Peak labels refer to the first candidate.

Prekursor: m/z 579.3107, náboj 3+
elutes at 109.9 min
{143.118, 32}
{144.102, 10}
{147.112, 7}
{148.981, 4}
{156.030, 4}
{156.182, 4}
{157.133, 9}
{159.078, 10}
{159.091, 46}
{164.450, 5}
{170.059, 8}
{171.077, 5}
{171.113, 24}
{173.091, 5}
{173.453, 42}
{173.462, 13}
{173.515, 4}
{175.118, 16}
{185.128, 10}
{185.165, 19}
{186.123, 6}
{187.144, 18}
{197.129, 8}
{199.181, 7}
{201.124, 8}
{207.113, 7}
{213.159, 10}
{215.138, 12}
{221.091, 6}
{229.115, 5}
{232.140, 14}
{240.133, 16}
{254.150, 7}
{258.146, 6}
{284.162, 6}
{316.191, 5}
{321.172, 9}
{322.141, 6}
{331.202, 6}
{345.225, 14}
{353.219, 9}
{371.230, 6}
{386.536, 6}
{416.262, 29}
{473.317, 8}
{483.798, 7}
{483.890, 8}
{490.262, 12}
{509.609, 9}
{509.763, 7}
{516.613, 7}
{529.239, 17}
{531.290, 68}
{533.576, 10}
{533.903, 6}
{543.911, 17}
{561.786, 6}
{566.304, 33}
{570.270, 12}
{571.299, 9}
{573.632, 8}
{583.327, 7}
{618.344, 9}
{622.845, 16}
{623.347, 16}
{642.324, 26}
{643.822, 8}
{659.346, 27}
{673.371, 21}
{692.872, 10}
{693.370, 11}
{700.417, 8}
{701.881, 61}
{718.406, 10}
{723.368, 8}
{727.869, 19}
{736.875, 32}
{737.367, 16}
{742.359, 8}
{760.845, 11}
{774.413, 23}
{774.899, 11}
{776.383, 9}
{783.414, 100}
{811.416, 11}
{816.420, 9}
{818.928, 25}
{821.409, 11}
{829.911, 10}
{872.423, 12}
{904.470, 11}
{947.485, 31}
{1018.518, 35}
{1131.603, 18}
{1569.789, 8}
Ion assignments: y1 +R (175.118), y4 +EVS (490.262), y7 +DIK[Carboxymethyl] (904.470), y8 +N (1018.518), y8(2+) (509.763), y9 +I (1131.603), y9(2+) (566.304), y10(2+) +I (622.845), y11(2+) +T (673.371), y12(2+) +G (701.881), y13(2+) +Y (783.414), y14(2+) +A (818.928), b2 +VA (171.113), b7 (718.406), b9 +ND (947.485), y12-H2O(2+) (692.872), y12-NH3(2+) (693.370), y13-H2O(2+) (774.413), y13-NH3(2+) (774.899), a2 (143.118), parent-NH3(3+) (573.632), internal YGT (322.141), y10(2+)+i (623.347)
Best hit: VAYGTIINDIK[Carboxymethyl]EVSR [0.75]
Precursor neutral mass: 1734.910 Da

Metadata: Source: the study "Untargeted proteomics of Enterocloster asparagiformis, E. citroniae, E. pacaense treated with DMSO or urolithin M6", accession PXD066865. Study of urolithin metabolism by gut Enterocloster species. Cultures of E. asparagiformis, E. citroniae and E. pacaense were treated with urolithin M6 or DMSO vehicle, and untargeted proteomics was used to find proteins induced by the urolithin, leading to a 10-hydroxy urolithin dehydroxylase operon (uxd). Sample conditions: material: cell lysate; treatment: vehicle (DMSO); time: 4 h. The digestion used trypsin. Spectrometer: Orbitrap Fusion.